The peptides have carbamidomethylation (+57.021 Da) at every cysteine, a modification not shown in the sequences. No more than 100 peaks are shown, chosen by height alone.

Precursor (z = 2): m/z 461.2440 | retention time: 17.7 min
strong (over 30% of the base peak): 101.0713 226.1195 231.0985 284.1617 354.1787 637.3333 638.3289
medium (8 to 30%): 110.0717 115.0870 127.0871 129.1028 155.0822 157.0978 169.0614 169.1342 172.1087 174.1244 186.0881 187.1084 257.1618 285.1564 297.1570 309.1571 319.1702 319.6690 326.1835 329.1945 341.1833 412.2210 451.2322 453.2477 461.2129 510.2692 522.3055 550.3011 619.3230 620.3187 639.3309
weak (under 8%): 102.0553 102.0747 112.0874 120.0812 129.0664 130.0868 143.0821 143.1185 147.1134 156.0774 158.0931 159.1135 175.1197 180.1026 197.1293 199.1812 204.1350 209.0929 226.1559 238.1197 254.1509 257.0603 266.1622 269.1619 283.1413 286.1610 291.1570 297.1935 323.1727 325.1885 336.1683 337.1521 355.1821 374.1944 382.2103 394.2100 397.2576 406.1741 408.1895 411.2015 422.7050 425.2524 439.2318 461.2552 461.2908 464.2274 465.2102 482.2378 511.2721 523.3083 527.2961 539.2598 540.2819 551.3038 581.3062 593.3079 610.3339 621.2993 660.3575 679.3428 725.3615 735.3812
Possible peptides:
- SVPGVYGSR [99%]
Mods: none
Chemical formula: C40H64N12O13
Calculated mass: 920.4716 Da
Precursor error: +2.0 ppm
Intensity explained: 24%
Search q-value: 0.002
Protein: Galactokinase (Galk1, Q9R0N0)
Taxon: Mus musculus
Specificity: one end was not made by the enzyme
Labelled peaks:
ion	m/z
y6	638.3289
b3	284.1617
b4	341.1833
b2	187.1084
y6 M+1	639.3309
y3	319.1702
y6-H2O	620.3187
a2	159.1135
y6-NH3	621.2993
y4	482.2378
y1	175.1197
y5 2+	291.1570
int(VPG)	254.1509
b4-H2O	323.1727
y4-H2O	464.2274
y4-NH3	465.2102
y7	735.3812
y5	581.3062
y1-NH3	158.0931
imm. R-NH3	112.0874

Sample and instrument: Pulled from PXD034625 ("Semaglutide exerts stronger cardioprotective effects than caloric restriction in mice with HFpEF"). Organism of origin: Mus musculus. The sample: material: blood plasma. Proteolytic enzyme: trypsin. Tandem mass spectra were obtained by HCD.